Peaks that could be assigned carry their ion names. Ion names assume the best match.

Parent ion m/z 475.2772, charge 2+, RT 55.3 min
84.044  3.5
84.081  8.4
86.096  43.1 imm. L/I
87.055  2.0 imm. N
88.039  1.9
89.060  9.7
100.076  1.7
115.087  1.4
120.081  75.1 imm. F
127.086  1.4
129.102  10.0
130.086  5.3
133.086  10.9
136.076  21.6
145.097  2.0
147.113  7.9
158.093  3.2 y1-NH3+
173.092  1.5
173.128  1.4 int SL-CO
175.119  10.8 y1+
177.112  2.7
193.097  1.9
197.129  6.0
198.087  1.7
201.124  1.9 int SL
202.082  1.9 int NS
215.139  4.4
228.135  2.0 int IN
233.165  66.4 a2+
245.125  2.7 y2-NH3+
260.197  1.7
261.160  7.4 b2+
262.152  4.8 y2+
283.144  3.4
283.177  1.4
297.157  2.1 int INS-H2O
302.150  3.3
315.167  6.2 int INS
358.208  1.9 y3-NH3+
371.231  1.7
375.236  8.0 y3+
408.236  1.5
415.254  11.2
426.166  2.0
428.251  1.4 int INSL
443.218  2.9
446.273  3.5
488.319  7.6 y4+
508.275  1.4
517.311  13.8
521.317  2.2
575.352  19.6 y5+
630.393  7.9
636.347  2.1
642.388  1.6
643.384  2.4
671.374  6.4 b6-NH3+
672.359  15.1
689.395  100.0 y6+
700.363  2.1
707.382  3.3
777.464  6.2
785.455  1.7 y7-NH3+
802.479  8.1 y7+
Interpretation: FINSLISR
Probability: 99%
Also possible: none
Mods: none; Molecular formula: C43H72N12O12; Error: +0.6 ppm; Share of listed intensity explained: 66%; Bond coverage: 7 of 7; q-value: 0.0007; Source protein: Uncharacterized protein (KIW84_020890, A0A9D4Y7M4); Position in protein: 92-99; Measured neutral mass: 948.540 Da

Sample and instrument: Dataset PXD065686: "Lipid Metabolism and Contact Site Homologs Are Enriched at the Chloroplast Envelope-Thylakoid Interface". The sample under study is from Lathyrus oleraceus. Conditions of this sample: material: chloroplast membrane fraction; extract: sucrose gradient membrane fraction, in-gel tryptic digest. Digestion protease: trypsin. The experiment used Orbitrap Eclipse as its mass spectrometer.